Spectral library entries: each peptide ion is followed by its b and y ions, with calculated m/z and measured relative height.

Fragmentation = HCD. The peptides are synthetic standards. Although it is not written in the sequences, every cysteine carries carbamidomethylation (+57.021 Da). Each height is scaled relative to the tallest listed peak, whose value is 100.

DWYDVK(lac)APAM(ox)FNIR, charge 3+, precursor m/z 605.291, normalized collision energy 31
175.119	50	y1
288.203	24	y2
302.114	100	b2
402.246	22	y3
432.723	78	y7 2+
440.198	9	b6 2+
465.177	6	b3
468.242	11	y8 2+
549.314	28	y4
580.204	15	b4
633.279	13	b10 2+
679.272	33	b5
696.350	33	y5
767.387	40	y6
864.440	96	y7
879.388	11	b6
935.477	40	y8
950.425	3	b7
1135.593	4	y9
1234.661	3	y10

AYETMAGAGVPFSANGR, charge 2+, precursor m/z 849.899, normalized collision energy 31
175.119	12	y1
232.140	5	y2
235.108	35	b2
346.183	4	y3
364.150	12	b3
417.220	3	y4
465.198	7	b4
504.252	5	y5
552.283	1	y12 2+
596.238	3	b5
651.321	2	y6
667.276	3	b6
724.297	3	b7
748.374	100	y7
795.334	1	b8
847.442	7	y8
852.356	2	b9
904.464	48	y9
951.424	2	b10
975.501	17	y10
1032.522	56	y11
1103.559	46	y12
1234.600	15	y13
1335.647	6	y14
1464.690	1	y15

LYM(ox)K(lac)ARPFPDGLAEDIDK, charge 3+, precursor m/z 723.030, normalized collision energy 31
147.113	91	y1
262.140	96	y2
277.155	60	b2
375.224	27	y3
424.190	10	b3
426.226	23	b6 2+
474.752	13	b7 2+
490.251	25	y4
536.761	2	y10 2+
548.286	9	b8 2+
610.296	28	y11 2+
619.293	14	y5
624.306	2	b4
654.326	4	b10 2+
682.837	5	b11 2+
690.330	87	y6
695.343	9	b5
736.873	14	y13 2+
772.391	41	y14 2+
803.415	11	y7
839.419	7	b14 2+
851.444	28	b6
860.436	42	y8
872.449	100	y15 2+
896.932	8	b15 2+
945.967	95	y16 2+
975.463	49	y9
1027.499	25	y17 2+
1072.516	49	y10
1095.566	32	b8
1219.584	5	y11
1477.751	6	b12

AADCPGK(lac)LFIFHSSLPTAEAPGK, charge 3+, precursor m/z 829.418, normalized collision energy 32
143.081	32	b2
147.113	16	y1
204.134	5	y2
258.108	58	b3
301.187	100	y3
337.179	1	y7 2+
372.224	27	y4
385.706	8	y8 2+
501.267	5	y5
572.213	1	b6
572.304	6	y6
597.809	12	y12 2+
671.344	7	y13 2+
770.404	23	y8
801.420	8	y15 2+
857.962	3	y16 2+
958.020	2	y17 2+
970.520	2	y10
1035.057	31	y19 2+
1057.552	6	y11
1194.611	10	y12
1292.634	4	b11
1341.680	10	y13
1429.693	2	b12
1454.764	10	y14
1601.832	1	y15